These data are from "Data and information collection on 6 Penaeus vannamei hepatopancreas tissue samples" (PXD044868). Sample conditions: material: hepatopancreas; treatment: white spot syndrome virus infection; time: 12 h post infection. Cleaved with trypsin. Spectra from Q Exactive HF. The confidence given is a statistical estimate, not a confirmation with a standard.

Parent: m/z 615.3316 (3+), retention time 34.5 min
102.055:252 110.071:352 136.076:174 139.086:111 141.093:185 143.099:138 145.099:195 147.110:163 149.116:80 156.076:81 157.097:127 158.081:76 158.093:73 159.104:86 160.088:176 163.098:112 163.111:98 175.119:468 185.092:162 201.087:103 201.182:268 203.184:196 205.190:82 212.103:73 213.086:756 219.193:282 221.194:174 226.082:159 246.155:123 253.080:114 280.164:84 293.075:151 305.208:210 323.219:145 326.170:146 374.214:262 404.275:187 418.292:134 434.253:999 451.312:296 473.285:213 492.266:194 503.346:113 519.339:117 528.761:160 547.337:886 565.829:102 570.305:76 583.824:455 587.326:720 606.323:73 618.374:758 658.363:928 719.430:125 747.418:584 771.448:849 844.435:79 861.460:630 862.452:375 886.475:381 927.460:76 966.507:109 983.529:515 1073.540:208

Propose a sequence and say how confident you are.
(itraq8)-ELAENPDLANVQAR, very strong, 99%

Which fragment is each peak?
| m/z | ion |
|---|---|
| 175.119 | y1 |
| 246.155 | y2 |
| 374.214 | y3 |
| 473.285 | y4 |
| 587.326 | y5 |
| 658.363 | y6 |
| 771.448 | y7 |
| 886.475 | y8 |
| 983.529 | y9 |
| 492.266 | y9^2 |
| 434.253 | b1 |
| 547.337 | b2 |
| 618.374 | b3 |
| 747.418 | b4 |
| 861.460 | b5 |
| 1073.540 | b7 |
| 158.093 | y1-17 |
| 570.305 | y5-17 |
| 966.507 | y9-17 |
| 844.435 | b5-17 |
| 519.339 | a2 |
| 185.092 | PD-28 internal |
| 201.087 | AE internal |
| 212.103 | NP internal |
| 213.086 | PD internal |
| 326.170 | PDL internal |
| 102.055 | immonium E |

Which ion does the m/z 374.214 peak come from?
m/z 374.214 is y3: the last 3 residues (QAR), charge 1+.

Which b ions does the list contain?
b1, b2, b3, b4, b5 and b7.

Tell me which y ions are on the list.
y1, y2, y3, y4, y5, y6, y7, y8 and y9.

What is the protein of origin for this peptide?
Putative 25S rRNA (Cytosine-C(5))-methyltransferase nop2 (C7M84_016970, A0A423SLQ8), residues 93 to 106.